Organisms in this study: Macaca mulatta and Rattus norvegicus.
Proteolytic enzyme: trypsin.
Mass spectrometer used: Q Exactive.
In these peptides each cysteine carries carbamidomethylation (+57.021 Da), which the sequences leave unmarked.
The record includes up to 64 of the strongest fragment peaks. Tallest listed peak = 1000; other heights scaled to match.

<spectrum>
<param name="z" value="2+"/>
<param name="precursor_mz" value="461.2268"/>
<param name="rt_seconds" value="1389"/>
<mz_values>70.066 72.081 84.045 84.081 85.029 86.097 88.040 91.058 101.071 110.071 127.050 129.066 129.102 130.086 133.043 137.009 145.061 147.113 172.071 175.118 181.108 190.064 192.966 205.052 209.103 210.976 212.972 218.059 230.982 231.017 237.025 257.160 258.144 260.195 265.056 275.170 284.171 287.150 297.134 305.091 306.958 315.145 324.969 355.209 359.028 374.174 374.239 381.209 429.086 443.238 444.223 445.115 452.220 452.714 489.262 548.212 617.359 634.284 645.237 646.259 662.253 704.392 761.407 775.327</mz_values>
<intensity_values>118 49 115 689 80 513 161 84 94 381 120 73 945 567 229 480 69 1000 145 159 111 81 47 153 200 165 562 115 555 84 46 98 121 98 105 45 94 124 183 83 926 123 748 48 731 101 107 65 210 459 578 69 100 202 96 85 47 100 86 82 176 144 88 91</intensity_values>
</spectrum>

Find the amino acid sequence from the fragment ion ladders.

Since the precursor at m/z 461.2268 has charge 2+, its neutral mass is 920.439 Da.

y series, reading in from the C-terminus, initial value water plus a proton (19.018):
y1 147.113: +128.095 = K
y2 260.195: +113.082 = L/I
y3 374.239: +114.044 = N
y4 489.262: +115.023 = D
y5 617.359: +128.097 = K
y6 704.392: +87.033 = S
y7 761.407: +57.015 = G
Gap from the last y ion to MH+: 160.04 = C(+57.02)

The b-ion series, read from the N-terminus, with a start of 1.007 (one proton):
b2 218.059: +217.052 = a gap that may be C(+57.02) + G (this step gives no order)
b3 305.091: +87.032 = S
b5 548.212: +243.121 = a gap that may be D + K, or R + S (this step gives no order)
b6 662.253: +114.041 = N
b7 775.327: +113.074 = L/I
Whole peptide (MH+, less water) minus the last b ion: 128.11 = K

Match: CGSKDNIK, calculated mass 920.439 Da. The ladders do not distinguish L from I.

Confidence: 99%
Peak assignments: 147.113 -> y1 | 129.102 -> y1-H2O | 84.081 -> imm K-NH3 | 130.086 -> y1-NH3 | 86.097 -> imm L/I | 133.043 -> a1 | 452.714 -> prec-NH3++ | 662.253 -> b6 | 88.040 -> imm D | 704.392 -> y6 | 218.059 -> b2 | 374.239 -> y3 | 452.220 -> prec-H2O++ | 260.195 -> y2 | 489.262 -> y4 | 775.327 -> b7 | 761.407 -> y7 | 645.237 -> b6-NH3 | 548.212 -> b5 | 305.091 -> b3 | 190.064 -> a2 | 381.209 -> y7++ | 617.359 -> y5